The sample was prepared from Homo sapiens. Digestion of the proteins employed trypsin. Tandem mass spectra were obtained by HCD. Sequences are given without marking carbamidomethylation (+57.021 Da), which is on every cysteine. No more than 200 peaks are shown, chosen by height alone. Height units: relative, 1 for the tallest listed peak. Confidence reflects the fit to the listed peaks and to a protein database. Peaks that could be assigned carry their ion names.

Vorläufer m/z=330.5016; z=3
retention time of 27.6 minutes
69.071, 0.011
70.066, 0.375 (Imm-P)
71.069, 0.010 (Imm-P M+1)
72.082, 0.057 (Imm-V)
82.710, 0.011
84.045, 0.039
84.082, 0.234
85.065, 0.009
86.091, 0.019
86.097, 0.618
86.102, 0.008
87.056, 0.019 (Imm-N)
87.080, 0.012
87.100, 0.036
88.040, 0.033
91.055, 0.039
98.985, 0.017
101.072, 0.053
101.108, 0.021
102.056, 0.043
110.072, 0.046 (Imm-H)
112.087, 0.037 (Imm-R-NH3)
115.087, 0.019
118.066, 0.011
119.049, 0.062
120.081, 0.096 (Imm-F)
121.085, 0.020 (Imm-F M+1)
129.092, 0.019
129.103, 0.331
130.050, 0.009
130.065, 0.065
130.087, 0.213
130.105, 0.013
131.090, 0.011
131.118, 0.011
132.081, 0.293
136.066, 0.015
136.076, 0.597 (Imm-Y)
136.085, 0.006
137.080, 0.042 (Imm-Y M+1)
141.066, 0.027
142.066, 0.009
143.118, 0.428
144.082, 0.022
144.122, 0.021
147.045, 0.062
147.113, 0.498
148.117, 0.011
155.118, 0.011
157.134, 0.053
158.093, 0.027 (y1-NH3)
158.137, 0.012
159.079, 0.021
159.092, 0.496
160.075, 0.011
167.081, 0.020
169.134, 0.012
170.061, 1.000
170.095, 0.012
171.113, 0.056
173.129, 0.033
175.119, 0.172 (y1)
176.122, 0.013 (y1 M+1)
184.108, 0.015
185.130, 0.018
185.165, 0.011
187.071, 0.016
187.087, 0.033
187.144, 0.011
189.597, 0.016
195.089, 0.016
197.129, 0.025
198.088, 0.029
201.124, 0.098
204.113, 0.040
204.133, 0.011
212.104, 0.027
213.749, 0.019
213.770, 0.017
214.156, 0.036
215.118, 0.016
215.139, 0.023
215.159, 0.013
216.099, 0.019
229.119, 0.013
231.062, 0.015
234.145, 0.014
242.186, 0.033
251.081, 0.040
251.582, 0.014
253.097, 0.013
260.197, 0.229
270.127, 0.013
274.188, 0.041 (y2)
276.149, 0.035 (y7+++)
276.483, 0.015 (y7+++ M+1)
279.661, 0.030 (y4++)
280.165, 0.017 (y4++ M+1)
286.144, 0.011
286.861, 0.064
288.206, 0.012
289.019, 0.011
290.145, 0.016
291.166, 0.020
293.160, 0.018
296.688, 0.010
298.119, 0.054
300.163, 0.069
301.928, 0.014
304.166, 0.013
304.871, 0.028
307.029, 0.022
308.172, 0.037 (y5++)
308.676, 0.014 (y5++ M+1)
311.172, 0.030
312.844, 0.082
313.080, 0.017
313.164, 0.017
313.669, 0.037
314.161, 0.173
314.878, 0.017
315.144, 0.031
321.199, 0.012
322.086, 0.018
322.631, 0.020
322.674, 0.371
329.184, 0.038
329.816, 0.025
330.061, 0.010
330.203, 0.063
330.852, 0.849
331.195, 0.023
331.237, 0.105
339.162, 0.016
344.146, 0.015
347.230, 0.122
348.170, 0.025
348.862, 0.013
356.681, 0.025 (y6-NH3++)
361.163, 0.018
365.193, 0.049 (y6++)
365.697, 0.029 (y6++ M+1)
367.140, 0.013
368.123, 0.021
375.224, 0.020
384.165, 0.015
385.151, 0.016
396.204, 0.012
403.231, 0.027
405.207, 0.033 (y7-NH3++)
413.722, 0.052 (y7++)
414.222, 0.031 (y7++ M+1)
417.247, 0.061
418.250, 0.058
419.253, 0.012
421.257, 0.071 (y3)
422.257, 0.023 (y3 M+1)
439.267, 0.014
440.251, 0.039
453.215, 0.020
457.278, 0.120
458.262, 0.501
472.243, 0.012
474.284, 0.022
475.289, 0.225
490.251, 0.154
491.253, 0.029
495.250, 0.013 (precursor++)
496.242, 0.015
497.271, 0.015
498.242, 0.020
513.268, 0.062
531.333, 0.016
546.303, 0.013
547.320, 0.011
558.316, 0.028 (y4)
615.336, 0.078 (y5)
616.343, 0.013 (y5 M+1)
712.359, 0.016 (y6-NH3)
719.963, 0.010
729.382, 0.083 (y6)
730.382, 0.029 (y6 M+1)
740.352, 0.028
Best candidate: YPNGHFVR (confidence 90%)
Monoisotopic mass: 988.4879 Da | Intensity explained: 18% | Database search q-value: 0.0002 | Order taken from the database: none